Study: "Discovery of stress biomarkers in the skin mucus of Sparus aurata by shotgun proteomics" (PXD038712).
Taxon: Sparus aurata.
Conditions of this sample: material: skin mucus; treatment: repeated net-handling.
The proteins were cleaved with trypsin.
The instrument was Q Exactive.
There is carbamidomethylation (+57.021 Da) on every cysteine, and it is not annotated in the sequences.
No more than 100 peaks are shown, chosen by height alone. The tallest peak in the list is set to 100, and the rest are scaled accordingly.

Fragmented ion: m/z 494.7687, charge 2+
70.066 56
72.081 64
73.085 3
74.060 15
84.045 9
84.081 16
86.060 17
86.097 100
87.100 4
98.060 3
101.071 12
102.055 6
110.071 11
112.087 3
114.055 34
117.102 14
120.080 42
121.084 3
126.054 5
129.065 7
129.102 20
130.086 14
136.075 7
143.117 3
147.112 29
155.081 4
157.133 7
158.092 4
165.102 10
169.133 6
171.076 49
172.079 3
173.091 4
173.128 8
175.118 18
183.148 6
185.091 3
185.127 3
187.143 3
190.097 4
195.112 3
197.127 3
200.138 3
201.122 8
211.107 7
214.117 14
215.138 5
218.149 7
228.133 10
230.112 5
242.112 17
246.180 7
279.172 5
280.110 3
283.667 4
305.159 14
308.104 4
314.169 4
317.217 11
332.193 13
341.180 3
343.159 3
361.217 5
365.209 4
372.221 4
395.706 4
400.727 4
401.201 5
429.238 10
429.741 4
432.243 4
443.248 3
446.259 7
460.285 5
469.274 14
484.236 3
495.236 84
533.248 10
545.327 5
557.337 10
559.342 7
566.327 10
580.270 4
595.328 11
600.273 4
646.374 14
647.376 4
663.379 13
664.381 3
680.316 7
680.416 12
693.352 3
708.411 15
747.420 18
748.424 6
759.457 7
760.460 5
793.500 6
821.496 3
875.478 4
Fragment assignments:
  147.112 y1
  246.180 y2
  317.217 y3
  446.259 y4
  559.342 y5
  646.374 y6
  747.420 y7
  875.478 y9
  114.055 b1
  171.076 b2
  242.112 b3
  343.159 b4
  129.102 y1-H2O
  130.086 y1-NH3
  365.209 y7-H2O++
  400.727 y8-H2O++
  86.060 a1
  214.117 a3
  101.071 internal GA-CO
  129.065 internal GA
  155.081 internal AT-H2O
  173.091 internal AT
  173.128 internal SL-CO
  201.122 internal SL
  230.112 internal GAT
  314.169 internal LEA
  401.201 internal SLEA
  72.081 V immonium
  74.060 T immonium
  84.045 E-H2O immonium
  84.081 K-NH3 immonium
  86.097 L/I immonium
  102.055 E immonium
  73.085 V immonium isotope
  87.100 L/I immonium isotope
  172.079 b2 isotope
  647.376 y6 isotope
  748.424 y7 isotope
Peptide: [+42.0106]-AGATSLEAVK
P(correct): 99%
PTMs: acetylation on the N-terminus
Chemical formula: C42H73N11O16
Calculated monoisotopic mass: 987.5237 Da
Cleavages seen: 9 of 9
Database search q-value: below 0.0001
Protein: Tropomyosin 1 (TPM1, A0A671XSG1)
Stretches of unproven order: none